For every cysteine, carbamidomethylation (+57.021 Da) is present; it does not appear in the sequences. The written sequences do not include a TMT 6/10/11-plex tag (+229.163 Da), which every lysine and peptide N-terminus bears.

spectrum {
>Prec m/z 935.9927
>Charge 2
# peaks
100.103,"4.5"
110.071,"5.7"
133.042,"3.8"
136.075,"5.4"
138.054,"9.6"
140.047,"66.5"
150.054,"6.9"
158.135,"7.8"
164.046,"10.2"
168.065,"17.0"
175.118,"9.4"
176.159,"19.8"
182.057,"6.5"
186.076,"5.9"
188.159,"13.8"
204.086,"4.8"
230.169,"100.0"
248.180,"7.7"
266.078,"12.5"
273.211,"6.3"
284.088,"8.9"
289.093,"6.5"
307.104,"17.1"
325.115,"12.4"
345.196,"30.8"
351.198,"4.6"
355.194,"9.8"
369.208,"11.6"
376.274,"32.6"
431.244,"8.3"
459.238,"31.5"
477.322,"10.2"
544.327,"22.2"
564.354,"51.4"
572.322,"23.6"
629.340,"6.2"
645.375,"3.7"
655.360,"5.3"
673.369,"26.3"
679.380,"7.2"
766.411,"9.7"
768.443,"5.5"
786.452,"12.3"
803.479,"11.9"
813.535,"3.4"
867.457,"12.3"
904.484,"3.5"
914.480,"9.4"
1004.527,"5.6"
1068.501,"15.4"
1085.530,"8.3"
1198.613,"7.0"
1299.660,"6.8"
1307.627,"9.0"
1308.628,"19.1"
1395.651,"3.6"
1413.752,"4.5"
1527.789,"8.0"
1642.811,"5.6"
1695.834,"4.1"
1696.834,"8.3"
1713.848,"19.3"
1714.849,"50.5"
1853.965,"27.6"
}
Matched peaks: tag ion 230.169; b1 345.196; y1 376.274; a2 431.244; b2 459.238; y2 477.322; a3 544.327; y3 564.354; b3 572.322; a4 645.375; b4-H2O 655.360; b4 673.369; y4 679.380; y5 766.411; b5-H2O 768.443; b5 786.452; y6 867.457; b6 1004.527; y7-NH3 1068.501; y7 1085.530; y8 1198.613; y9 1299.660; b9 1307.627
Candidate peptides:
#1 DNLTLW(diox)TSDSTK, 90%
Modifications: dioxidation on W6
Calculated mass: 1869.9726 Da
Error: -0.9 ppm
Explained intensity: 48%
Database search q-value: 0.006
From protein: 14-3-3 domain-containing protein (NEMVEDRAFT_v1g104509, A7S4S2)
Species: Nematostella vectensis

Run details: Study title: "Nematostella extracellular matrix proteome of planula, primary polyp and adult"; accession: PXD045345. Sample: Nematostella vectensis. Protease: trypsin. Acquisition instrument: Q Exactive.